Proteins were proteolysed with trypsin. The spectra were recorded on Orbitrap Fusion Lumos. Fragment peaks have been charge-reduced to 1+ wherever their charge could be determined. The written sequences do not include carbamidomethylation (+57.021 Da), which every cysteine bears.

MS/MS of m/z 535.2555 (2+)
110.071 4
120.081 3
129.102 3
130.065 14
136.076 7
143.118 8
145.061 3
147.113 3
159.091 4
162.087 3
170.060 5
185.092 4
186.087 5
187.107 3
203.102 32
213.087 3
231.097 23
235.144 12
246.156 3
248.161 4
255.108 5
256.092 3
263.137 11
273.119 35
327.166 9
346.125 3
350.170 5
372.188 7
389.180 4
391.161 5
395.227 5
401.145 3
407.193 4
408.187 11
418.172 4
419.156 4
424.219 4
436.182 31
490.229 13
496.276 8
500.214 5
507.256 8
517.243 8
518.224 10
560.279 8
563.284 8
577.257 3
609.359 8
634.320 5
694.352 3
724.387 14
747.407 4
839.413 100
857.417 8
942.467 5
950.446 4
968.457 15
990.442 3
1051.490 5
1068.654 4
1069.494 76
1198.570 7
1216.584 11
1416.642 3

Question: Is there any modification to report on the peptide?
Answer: Modifications to report: none.

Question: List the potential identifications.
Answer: TEDDLTFTK (99%)

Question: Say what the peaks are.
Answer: 120.081 imm F | 129.102 y1-H2O | 147.113 y1 | 203.102 a2 | 213.087 b2-H2O | 231.097 b2 | 248.161 y2 | 346.125 b3 | 350.170 internal TFT | 395.227 y3 | 496.276 y4 | 609.359 y5 | 724.387 y6 | 839.413 y7 | 950.446 y8-H2O | 968.457 y8

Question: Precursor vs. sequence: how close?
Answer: The calculated value is m/z 535.2560, and the resulting error is -1.0 ppm.

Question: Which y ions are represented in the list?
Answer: y1, y2, y3, y4, y5, y6, y7 and y8.

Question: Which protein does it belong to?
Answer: Tyrosine-protein kinase Fgr (FGR, P09769), residues 92 to 100.

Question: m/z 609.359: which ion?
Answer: Identity of m/z 609.359: y5 - the last 5 residues (LTFTK), charge 1+.